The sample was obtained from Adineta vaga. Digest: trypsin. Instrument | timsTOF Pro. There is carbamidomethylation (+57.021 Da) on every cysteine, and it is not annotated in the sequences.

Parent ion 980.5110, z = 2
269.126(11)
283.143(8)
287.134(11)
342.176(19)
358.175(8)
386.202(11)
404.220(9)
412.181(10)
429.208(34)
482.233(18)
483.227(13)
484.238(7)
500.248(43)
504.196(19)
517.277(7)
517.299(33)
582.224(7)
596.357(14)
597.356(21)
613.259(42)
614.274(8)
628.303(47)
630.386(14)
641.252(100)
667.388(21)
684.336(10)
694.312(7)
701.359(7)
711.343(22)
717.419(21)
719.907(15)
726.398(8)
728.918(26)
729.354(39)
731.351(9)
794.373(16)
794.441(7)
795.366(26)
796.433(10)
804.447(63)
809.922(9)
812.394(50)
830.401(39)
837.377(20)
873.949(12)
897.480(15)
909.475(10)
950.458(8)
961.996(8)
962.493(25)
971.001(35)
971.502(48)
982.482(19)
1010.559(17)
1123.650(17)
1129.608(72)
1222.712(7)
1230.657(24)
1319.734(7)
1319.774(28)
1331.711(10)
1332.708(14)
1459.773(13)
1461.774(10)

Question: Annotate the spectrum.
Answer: 596.357 y5, 667.388 y6, 796.433 y7, 897.480 y8, 1010.559 y9, 1123.650 y10, 1222.712 y11, 1319.774 y12, 728.918 y13++, 504.196 b5, 641.252 b6, 837.377 b8, 950.458 b9, 719.907 y13-H2O++, 613.259 a6, 971.502 precursor-H2O++

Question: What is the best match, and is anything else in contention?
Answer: SASEEHPVLLTEAPLNPR
Estimated probability: 0.99

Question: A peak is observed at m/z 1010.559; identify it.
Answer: m/z 1010.559: y9, the last 9 residues (LTEAPLNPR), charge 1+.

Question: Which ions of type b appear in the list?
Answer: b5, b6, b8 and b9.

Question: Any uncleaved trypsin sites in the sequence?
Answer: Missed sites: 0.